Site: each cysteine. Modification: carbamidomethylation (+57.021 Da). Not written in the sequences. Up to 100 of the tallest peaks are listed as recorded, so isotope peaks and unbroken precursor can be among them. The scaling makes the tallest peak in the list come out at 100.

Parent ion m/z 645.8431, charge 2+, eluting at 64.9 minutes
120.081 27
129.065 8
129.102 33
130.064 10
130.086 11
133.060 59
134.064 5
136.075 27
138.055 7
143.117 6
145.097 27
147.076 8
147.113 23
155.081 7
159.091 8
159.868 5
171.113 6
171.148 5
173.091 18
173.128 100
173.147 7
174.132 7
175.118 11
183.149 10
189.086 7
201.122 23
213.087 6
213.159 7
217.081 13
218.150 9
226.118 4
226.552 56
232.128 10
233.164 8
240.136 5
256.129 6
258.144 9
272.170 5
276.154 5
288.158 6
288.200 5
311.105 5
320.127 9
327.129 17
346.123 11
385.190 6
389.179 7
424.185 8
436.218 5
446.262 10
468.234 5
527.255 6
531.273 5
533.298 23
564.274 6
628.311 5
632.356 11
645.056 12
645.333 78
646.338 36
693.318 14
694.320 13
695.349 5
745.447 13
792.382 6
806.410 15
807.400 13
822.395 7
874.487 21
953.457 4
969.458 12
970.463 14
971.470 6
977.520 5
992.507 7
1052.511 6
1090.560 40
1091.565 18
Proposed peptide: SISEEIVSGIEK
Estimated confidence: 99%
Alternative assignments: none found
Mods: none | Molecular formula: C55H95N13O22 | Share of listed intensity explained: 33% | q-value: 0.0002 | Species: Fervidobacterium pennivorans | Observed mass: 1289.672 Da
Identified fragments: 147.11 (y1); 276.15 (y2); 446.26 (y4); 533.30 (y5); 632.36 (y6); 745.45 (y7); 874.49 (y8); 1090.56 (y10); 201.12 (b2); 288.16 (b3); 129.10 (y1-H2O); 130.09 (y1-NH3); 258.14 (y2-H2O); 173.13 (a2); 346.12 (internal SEE); 174.13 (a2 isotope); 1091.57 (y10 isotope)

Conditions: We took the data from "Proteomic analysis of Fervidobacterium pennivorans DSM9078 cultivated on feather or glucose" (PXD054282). The origin of the sample is Fervidobacterium pennivorans DSM 9078. Recorded for this sample: strain: DSM 9078; genome: CP003260. Enzyme used for proteolysis: trypsin. Spectra from Orbitrap Exploris 480.